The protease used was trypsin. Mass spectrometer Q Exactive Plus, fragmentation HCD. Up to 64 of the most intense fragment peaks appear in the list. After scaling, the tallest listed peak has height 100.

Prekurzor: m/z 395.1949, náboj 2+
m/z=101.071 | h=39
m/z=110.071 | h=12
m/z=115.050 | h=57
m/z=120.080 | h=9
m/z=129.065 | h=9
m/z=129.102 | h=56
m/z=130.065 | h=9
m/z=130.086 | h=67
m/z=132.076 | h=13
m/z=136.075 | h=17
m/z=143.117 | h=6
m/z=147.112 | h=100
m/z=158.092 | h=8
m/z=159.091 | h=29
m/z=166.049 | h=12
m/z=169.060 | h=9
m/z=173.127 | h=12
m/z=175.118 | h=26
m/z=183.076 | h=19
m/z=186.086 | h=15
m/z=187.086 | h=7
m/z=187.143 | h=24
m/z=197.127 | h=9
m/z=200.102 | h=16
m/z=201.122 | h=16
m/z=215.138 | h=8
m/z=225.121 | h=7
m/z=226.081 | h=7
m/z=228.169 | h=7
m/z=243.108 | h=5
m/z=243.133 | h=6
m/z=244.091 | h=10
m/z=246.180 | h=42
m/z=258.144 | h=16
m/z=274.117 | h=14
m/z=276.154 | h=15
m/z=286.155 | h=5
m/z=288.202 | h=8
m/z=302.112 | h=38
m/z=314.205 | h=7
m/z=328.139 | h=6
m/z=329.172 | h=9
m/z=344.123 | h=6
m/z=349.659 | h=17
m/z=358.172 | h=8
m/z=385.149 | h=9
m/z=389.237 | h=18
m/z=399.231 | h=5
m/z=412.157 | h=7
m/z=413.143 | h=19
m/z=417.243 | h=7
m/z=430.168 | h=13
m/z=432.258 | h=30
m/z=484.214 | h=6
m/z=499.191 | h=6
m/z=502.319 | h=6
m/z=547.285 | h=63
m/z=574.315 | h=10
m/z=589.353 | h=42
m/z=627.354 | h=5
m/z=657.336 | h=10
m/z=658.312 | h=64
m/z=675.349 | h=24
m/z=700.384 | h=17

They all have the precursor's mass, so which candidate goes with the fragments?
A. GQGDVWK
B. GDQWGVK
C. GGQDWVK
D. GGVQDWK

Option C: GGQDWVK.

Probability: 0.90
Labelled peaks: {"y1": 147.11, "y2": 246.18, "y3": 432.26, "y4": 547.29, "y5": 675.35, "b2": 115.05, "b3": 243.11, "y1-H2O": 129.10, "y1-NH3": 130.09, "y2-H2O": 228.17, "y5-H2O": 657.34, "y5-NH3": 658.31, "y5-H2O++": 329.17, "y6-NH3++": 358.17, "b3-NH3": 226.08, "int. GQ-CO": 158.09, "int. GQ": 186.09, "int. QD": 244.09, "int. DW-CO": 274.12, "int. WV": 286.16, "int. DW": 302.11, "int. QDW": 430.17, "immonium Q": 101.07, "immonium W": 159.09}